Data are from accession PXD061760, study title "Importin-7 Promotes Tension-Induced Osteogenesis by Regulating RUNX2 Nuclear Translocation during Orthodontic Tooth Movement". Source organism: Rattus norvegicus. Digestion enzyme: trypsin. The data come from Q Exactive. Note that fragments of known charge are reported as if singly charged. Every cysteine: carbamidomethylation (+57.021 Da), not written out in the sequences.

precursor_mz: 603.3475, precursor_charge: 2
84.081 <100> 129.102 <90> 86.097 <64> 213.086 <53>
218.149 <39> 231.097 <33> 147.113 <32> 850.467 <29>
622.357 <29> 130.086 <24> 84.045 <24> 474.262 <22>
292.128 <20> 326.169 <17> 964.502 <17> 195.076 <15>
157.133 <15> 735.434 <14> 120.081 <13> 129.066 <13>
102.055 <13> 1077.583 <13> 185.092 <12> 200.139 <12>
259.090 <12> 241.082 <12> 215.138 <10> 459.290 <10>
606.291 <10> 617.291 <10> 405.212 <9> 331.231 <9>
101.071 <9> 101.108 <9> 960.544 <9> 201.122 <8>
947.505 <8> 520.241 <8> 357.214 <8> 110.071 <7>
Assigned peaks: immonium Q-NH3 84.045; immonium K-NH3 84.081; immonium L/I 86.097; immonium Q 101.071; a1+ 101.108; immonium F 120.081; y1-H2O+ 129.102; y1-NH3+ 130.086; y1+ 147.113; y2-H2O+ 200.139; y2-NH3+ 201.122; y2+ 218.149; internal FSG 292.128; y3+ 331.231; b3+ 357.214; internal FSGL 405.212; y6+ 622.357; y9+ 964.502; y10+ 1077.583
Candidates:
1) KLDVQFSGLAK: 0.99
Calculated mass: 1204.6816 Da | Error: -0.9 ppm | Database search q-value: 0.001 | Observed mass: 1204.680 Da | Cleavage: one end was not made by the enzyme